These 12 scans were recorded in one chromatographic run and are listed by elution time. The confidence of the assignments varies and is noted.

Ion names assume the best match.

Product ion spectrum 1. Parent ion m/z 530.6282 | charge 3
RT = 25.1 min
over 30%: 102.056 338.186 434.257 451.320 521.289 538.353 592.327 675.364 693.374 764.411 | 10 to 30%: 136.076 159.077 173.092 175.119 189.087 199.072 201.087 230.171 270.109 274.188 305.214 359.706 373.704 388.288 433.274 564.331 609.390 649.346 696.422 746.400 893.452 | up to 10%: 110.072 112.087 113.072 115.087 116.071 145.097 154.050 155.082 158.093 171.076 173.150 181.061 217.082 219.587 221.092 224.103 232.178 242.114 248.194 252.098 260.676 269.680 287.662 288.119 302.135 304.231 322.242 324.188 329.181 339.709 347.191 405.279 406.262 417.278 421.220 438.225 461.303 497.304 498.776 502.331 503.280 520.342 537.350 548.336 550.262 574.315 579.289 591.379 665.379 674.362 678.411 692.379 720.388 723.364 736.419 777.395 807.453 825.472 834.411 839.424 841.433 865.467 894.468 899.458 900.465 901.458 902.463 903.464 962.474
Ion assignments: 451.32: y1 +K(+304.21); 538.35: y2 +S; 269.68: y2^2+; 609.39: y3 +A; 696.42: y4 +S; 825.47: y5 +E; 434.26: b1 +(+304.21)-E; 521.29: b2 +S; 592.33: b3 +A; 693.37: b4 +T; 764.41: b5 +A; 893.45: b6 +E; 520.34: y2-H2O; 260.68: y2-H2O^2+; 591.38: y3-H2O; 678.41: y4-H2O; 339.71: y4-H2O^2+; 807.45: y5-H2O; 503.28: b2-H2O; 574.32: b3-H2O; 675.36: b4-H2O; 746.40: b5-H2O; 962.47: b7-H2O; 406.26: a1; 564.33: a3; 665.38: a4; 736.42: a5; 145.10: internal-AT-CO; 155.08: internal-AT-H2O; 159.08: internal-SA; 173.09: internal-AT; 189.09: internal-ES-CO; 199.07: internal-ES-H2O; 201.09: internal-AE; 217.08: internal-ES; 270.11: internal-AES-H2O; 288.12: internal-AES; 302.14: internal-TAE; 102.06: immonium E; 305.21: tag ion
Plausible peptides: {"(+304.21)-ESATAESASK(+304.21) isolated at M+1": "99%"}

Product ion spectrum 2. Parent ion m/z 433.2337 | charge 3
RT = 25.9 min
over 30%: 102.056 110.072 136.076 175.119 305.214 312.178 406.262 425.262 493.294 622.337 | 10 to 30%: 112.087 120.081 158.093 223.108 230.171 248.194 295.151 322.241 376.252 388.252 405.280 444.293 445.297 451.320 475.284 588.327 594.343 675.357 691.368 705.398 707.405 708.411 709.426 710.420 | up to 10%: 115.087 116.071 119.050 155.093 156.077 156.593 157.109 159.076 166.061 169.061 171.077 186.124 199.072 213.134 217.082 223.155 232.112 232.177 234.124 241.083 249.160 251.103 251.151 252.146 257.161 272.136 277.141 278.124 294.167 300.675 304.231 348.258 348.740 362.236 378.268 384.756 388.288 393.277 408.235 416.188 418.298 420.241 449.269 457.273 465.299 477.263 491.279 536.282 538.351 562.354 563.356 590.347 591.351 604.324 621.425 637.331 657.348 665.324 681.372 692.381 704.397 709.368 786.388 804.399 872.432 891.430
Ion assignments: 175.12: y1 +R; 312.18: y2 +H; 156.59: y2^2+; 425.26: y3 +L; 213.13: y3^2+; 588.33: y4 +Y; 675.36: y5 +S; 804.40: y6 +E; 891.43: y7 +S; 406.26: b1 +(+304.21)-T; 493.29: b2 +S; 622.34: b3 +E; 709.37: b4 +S; 872.43: b5 +Y; 157.11: y1-H2O; 158.09: y1-NH3; 294.17: y2-H2O; 295.15: y2-NH3; 408.24: y3-NH3; 657.35: y5-H2O; 786.39: y6-H2O; 475.28: b2-H2O; 604.32: b3-H2O; 378.27: a1; 465.30: a2; 594.34: a3; 681.37: a4; 199.07: internal-SE-H2O; 217.08: internal-SE; 223.11: internal-SY-CO; 223.16: internal-LH-CO; 251.10: internal-SY; 251.15: internal-LH; 102.06: immonium E; 110.07: immonium H; 112.09: immonium R-NH3; 136.08: immonium Y; 305.21: tag ion
Plausible peptides: {"(+304.21)-TSESYLHR isolated at M+1": "99%"}

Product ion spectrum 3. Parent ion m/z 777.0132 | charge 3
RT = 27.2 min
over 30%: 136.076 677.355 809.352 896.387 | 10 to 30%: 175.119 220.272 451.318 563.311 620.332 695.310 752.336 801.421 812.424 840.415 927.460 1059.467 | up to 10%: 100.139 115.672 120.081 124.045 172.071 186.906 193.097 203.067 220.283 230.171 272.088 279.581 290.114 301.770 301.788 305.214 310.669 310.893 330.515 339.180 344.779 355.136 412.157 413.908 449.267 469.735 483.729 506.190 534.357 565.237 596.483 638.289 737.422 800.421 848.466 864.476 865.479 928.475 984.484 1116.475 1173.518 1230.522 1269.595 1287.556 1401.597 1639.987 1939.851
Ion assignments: 175.12: y1 +R; 638.29: y6; 695.31: y7 +G; 752.34: y8 +G; 809.35: y9 +G; 896.39: y10 +S; 1059.47: y11 +Y; 1116.48: y12 +G; 1230.52: y14 +GG; 1287.56: y15 +G; 1401.60: y17 +GG; 449.27: b2 +(+304.21)-SG; 563.31: b4 +GG; 620.33: b5 +G; 677.36: b6 +G; 840.42: b7 +Y; 927.46: b8 +S; 984.48: b9 +G; 1269.60: b14; 812.42: a7; 172.07: internal-GGG; 136.08: immonium Y; 305.21: tag ion
Plausible peptides: {"(+304.21)-SGGGGGYSGGGGGGYSGGGGGGYER isolated at M+1": "99%"}

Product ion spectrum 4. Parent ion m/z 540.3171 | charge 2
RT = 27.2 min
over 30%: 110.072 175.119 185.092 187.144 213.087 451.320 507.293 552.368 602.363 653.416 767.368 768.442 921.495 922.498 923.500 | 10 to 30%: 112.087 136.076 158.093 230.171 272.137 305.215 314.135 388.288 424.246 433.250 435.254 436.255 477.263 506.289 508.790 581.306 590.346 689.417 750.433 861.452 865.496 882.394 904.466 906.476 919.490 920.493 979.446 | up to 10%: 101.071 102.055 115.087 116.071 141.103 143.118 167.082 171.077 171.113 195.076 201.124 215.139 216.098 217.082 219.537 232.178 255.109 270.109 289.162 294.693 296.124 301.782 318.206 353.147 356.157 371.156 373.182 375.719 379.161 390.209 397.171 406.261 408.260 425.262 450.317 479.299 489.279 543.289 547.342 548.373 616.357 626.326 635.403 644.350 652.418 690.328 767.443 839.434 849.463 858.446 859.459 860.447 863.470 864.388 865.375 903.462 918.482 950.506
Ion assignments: 175.12: y1 +R; 289.16: y2 +N; 390.21: y3 +T; 489.28: y4 +V; 602.36: y5 +I; 477.26: b2 +(+304.21)-GD; 590.35: b3 +I; 689.42: b4 +V; 158.09: y1-NH3; 272.14: y2-NH3; 373.18: y3-NH3; 112.09: immonium R-NH3; 305.22: tag ion
Plausible peptides: {"(+304.21)-GDIVTNR isolated at M+1": "80%"}

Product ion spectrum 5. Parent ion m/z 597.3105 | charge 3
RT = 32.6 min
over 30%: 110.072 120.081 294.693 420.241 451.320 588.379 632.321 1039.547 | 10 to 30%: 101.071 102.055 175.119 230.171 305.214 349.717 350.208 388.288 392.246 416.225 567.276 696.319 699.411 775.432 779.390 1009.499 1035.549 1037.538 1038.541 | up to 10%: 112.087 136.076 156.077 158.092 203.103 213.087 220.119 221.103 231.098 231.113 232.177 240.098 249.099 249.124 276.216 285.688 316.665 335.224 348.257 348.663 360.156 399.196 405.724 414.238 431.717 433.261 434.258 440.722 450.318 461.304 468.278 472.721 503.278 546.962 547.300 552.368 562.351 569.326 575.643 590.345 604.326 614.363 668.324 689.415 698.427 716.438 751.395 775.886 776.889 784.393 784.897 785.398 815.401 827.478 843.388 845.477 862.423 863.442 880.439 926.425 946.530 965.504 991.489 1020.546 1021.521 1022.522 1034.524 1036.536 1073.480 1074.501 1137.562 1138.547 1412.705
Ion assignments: 451.32: y1 +K(+304.21); 588.38: y2 +H; 294.69: y2^2+; 716.44: y3 +Q; 845.48: y4 +E; 946.53: y5 +T; 547.30: y6^2+ +F; 420.24: b1 +(+304.21)-D; 567.28: b2 +M(+15.99); 696.32: b3 +E; 843.39: b4 +F; 1073.48: b6 +TE; 698.43: y3-H2O; 699.41: y3-NH3; 350.21: y3-NH3^2+; 414.24: y4-H2O^2+; 503.28: b2-CH4SO; 632.32: b3-CH4SO; 779.39: b4-CH4SO; 880.44: b5-CH4SO; 926.43: b5-H2O; 392.25: a1; 668.32: a3; 575.64: precursor-CH4SO^3+; 203.10: internal-TE-CO; 213.09: internal-TE-H2O; 231.10: internal-TE; 231.11: internal-FT-H2O; 249.12: internal-FT; 101.07: immonium Q; 102.06: immonium E; 110.07: immonium H; 120.08: immonium F; 305.21: tag ion
Plausible peptides: {"(+304.21)-DM(+15.99)EFTEQHK(+304.21) isolated at M+1": "99%"}

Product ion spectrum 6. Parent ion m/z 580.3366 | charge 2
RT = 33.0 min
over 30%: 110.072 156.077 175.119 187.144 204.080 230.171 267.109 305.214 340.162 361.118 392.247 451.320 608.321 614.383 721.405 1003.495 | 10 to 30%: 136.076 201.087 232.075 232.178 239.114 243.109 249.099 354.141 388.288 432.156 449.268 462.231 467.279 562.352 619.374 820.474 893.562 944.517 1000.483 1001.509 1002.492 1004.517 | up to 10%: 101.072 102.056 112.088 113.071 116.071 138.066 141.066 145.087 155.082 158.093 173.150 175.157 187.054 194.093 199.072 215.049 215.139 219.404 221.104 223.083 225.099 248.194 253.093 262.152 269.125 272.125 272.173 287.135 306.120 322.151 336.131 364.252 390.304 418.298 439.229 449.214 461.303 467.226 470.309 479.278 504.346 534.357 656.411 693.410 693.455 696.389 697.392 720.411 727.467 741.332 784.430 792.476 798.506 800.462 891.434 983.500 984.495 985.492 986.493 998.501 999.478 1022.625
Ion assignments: 451.32: y1 +K(+304.21); 893.56: y5; 267.11: b2 +HE; 354.14: b3 +S; 467.23: b4 +L; 562.35: y2-H2O; 249.10: b2-H2O; 336.13: b3-H2O; 449.21: b4-H2O; 239.11: a2; 439.23: a4; 102.06: immonium E; 110.07: immonium H; 305.21: tag ion
Plausible peptides: {"HESLLEK(+304.21)": "65%"}

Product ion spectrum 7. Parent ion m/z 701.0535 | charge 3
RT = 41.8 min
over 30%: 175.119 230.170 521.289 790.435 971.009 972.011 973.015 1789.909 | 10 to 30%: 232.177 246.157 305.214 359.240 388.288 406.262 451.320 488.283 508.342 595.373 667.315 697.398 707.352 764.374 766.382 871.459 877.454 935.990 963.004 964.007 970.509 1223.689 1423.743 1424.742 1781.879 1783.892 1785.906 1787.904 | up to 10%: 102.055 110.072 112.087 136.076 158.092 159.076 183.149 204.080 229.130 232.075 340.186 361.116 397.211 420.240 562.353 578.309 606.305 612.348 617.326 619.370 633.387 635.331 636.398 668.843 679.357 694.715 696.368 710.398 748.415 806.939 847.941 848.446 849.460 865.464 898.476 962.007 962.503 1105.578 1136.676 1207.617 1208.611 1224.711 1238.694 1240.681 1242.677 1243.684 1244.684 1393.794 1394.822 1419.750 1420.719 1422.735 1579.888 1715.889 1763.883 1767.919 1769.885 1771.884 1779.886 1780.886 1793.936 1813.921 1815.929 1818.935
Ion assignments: 175.12: y1 +R; 246.16: y2 +A; 359.24: y3 +I; 488.28: y4 +E; 617.33: y5 +E; 1223.69: y8 +SSK(+304.21); 612.35: y8^2+; 1393.79: y10 +GL; 697.40: y10^2+; 790.44: y12^2+ +GE; 847.94: y13^2+ +D; 406.26: b1 +(+304.21)-T; 521.29: b2 +D; 578.31: b3 +G; 707.35: b4 +E; 764.37: b5 +G; 877.45: b6 +L; 806.94: b10^2+; 871.46: b11^2+ +E; 158.09: y1-NH3; 229.13: y2-NH3; 679.36: a4; 849.46: a6; 694.72: precursor-H2O^3+; 102.06: immonium E; 112.09: immonium R-NH3; 305.21: tag ion; 848.45: y13^2+ M+1
Plausible peptides: {"(+304.21)-TDGEGLSSK(+304.21)EEIAR isolated at M+1": "99%"}

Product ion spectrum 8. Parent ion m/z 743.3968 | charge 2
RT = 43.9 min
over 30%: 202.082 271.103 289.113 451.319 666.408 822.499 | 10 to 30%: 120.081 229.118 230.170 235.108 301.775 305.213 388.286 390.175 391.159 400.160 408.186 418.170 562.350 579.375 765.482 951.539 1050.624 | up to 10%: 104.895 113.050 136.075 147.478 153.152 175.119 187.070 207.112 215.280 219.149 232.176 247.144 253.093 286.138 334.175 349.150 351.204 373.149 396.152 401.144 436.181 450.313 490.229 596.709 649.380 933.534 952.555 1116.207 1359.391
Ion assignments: 451.32: y1 +K(+304.21); 579.38: y2 +Q; 666.41: y3 +S; 765.48: y4 +V; 822.50: y5 +G; 951.54: y6 +E; 202.08: b2 +SN; 289.11: b3 +S; 436.18: b4 +F; 562.35: y2-NH3; 649.38: y3-NH3; 933.53: y6-H2O; 271.10: b3-H2O; 418.17: b4-H2O; 408.19: a4; 187.07: internal-EG; 207.11: internal-SF-CO; 219.15: internal-FV-CO; 229.12: internal-VE; 235.11: internal-SF; 247.14: internal-FV; 286.14: internal-VEG; 334.18: internal-SFV; 349.15: internal-NSF; 120.08: immonium F; 305.21: tag ion
Plausible peptides: {"SNSFVEGVSQK(+304.21)": "99%"}

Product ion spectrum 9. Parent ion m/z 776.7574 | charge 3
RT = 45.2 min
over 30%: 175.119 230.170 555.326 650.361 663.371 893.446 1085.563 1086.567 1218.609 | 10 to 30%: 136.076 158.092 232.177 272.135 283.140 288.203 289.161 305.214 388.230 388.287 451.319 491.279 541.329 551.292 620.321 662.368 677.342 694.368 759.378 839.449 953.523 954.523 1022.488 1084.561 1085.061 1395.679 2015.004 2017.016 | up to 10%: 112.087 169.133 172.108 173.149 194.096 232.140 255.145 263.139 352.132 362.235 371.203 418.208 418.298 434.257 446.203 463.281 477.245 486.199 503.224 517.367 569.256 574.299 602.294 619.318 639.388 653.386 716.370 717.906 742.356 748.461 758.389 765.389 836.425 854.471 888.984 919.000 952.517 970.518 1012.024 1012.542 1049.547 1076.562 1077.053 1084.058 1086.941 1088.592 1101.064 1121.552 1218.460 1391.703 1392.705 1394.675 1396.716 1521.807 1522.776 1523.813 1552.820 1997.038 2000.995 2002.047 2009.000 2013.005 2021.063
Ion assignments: 175.12: y1 +R; 232.14: y2 +G; 289.16: y3 +G; 388.23: y4 +V; 551.29: y5 +Y; 650.36: y6 +V; 765.39: y7 +D; 836.43: y8 +A; 893.45: y9 +G; 1022.49: y10 +E; 1121.55: y11 +V; 1218.61: y12 +P; 854.47: y14^2+ +GK(+304.21); 362.24: b1 +(+304.21)-G; 491.28: b2 +E; 620.32: b3 +E; 677.34: b4 +G; 555.33: b5^2+ +K(+304.21); 653.39: b7^2+ +PV; 717.91: b8^2+ +E; 839.45: b11^2+ +GAD; 888.98: b12^2+ +V; 970.52: b13^2+ +Y; 158.09: y1-NH3; 272.14: y3-NH3; 371.20: y4-NH3; 463.28: a2; 263.14: internal-VY; 569.26: internal-PVEGAD; 112.09: immonium R-NH3; 136.08: immonium Y; 305.21: tag ion
Plausible peptides: {"(+304.21)-GEEGK(+304.21)PVEGADVYVGGR isolated at M+1": "99%"}

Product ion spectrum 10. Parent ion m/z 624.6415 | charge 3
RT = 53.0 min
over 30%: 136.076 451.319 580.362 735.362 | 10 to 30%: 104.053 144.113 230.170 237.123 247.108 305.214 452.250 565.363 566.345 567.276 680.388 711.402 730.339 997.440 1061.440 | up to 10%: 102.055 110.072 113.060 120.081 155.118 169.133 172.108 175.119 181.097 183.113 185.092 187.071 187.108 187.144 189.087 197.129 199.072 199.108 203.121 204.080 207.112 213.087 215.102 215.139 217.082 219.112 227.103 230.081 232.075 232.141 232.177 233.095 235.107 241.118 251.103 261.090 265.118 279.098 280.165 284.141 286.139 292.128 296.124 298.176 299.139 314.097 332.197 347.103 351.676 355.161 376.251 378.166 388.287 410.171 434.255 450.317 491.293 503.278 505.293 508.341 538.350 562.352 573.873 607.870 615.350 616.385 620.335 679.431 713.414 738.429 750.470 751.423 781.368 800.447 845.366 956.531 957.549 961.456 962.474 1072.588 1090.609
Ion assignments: 451.32: y1 +K(+304.21); 580.36: y2 +E; 711.40: y3 +M; 452.25: b1 +(+304.21)-M(+15.99); 567.28: b2 +D; 730.34: b3 +Y; 845.37: b4 +D; 1061.44: b6 +TD; 562.35: y2-H2O; 503.28: b2-CH4SO; 781.37: b4-CH4SO; 997.44: b6-CH4SO; 102.06: immonium E; 104.05: immonium M; 136.08: immonium Y; 305.21: tag ion
Plausible peptides: {"(+304.21)-M(+15.99)DYDTDVMEK(+304.21) isolated at M+1": "99%"}

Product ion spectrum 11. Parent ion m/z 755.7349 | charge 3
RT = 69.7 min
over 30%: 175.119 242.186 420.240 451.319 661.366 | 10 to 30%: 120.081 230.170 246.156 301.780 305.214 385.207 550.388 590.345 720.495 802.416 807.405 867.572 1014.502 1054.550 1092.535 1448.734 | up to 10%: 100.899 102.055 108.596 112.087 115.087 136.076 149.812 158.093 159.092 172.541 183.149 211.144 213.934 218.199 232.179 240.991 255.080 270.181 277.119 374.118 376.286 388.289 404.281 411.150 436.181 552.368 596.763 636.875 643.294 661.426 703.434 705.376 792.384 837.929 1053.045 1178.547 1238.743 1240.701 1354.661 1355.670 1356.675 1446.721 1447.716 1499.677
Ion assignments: 175.12: y1 +R; 661.37: y5; 1178.55: y10; 1447.72: y12 +LR; 837.93: y14^2+ +IN; 404.28: b1 +(+304.21)-V; 590.35: b3 +AD; 703.43: b4 +I; 636.88: b9^2+; 802.42: b12^2+ +SED; 158.09: y1-NH3; 376.29: a1; 102.06: immonium E; 112.09: immonium R-NH3; 120.08: immonium F; 305.21: tag ion
Plausible peptides: {"(+304.21)-VADINLRGESEDPIFER isolated at M+1": "99%"}

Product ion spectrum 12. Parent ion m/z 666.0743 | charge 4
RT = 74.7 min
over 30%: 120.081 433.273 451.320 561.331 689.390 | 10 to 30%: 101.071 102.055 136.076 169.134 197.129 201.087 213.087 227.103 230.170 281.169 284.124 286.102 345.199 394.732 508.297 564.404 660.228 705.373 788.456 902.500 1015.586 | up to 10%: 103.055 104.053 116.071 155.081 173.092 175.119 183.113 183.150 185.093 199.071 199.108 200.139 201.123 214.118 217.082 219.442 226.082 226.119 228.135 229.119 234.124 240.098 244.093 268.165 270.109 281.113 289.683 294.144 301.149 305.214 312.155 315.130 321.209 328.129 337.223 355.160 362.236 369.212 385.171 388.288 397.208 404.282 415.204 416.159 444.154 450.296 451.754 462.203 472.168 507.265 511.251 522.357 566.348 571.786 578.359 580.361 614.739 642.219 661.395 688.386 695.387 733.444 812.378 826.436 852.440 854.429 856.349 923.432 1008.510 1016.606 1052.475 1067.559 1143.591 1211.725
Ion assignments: 281.11: y2 +FD; 362.24: b1 +(+304.21)-G; 433.27: b2 +A; 561.33: b3 +Q; 689.39: b4 +Q; 788.46: b5 +V; 902.50: b6 +N; 1015.59: b7 +L; 661.40: a4; 268.17: internal-PVA; 284.12: internal-PEG; 312.16: internal-DPV; 315.13: internal-AEN; 397.21: internal-PVAE; 444.15: internal-PEGC(+57.02); 511.25: internal-PVAEN; 660.23: internal-PEGC(+57.02)TD; 101.07: immonium Q; 102.06: immonium E; 120.08: immonium F; 305.21: tag ion
Plausible peptides: {"(+304.21)-GAQQVNLPVPEGC(+57.02)TDPVAENFD": "90%"}

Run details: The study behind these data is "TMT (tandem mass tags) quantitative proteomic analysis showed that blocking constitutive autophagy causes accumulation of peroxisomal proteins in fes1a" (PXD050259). Organism: Arabidopsis thaliana. Sample details: material: seedlings; medium: MS solid medium. Enzymatic digestion was performed using trypsin. MS2 spectra: HCD, acquired on Q Exactive HF.